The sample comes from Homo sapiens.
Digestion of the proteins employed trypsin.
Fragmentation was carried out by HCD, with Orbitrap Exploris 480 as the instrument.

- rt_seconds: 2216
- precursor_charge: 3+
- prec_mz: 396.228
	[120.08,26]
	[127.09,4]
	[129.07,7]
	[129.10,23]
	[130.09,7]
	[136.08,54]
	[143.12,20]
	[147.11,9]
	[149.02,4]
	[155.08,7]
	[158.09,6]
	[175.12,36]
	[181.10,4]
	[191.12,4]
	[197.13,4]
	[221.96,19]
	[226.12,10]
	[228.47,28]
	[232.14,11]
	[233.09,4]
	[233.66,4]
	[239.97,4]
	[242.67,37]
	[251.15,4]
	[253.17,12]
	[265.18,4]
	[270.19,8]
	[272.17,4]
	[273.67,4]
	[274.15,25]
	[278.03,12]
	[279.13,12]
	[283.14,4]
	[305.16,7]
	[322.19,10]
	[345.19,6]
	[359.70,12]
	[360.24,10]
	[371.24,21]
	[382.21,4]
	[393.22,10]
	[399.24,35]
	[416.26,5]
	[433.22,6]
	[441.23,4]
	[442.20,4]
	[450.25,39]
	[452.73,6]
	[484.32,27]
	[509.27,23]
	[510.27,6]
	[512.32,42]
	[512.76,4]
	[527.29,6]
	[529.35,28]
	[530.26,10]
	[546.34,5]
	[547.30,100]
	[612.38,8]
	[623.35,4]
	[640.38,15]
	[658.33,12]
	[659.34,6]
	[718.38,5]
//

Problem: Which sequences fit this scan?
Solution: IREIQPGAFR 99%

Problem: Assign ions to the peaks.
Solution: 175.12 = y1+, 322.19 = y2+, 393.22 = y3+, 450.25 = y4+, 547.30 = y5+, 274.15 = y5++, 270.19 = b2+, 399.24 = b3+, 512.32 = b4+, 640.38 = b5+, 158.09 = y1-NH3+, 305.16 = y2-NH3+, 433.22 = y4-NH3+, 658.33 = y6-NH3+, 253.17 = b2-NH3+, 127.09 = b2-NH3++, 382.21 = b3-NH3+, 191.12 = b3-H2O++, 623.35 = b5-NH3+, 371.24 = a3+, 484.32 = a4+, 612.38 = a5+, 129.07 = GA internal, 155.08 = PG internal, 226.12 = QP internal, 283.14 = QPG internal, 527.29 = REIQ internal, 120.08 = immonium F

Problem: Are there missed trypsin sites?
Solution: 1, on the C-terminal side of R2.

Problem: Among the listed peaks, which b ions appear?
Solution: b2, b3, b4 and b5.

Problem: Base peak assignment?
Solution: The peak at m/z 547.30 is assigned to y5+, which represents the last 5 residues (PGAFR), charge 1+.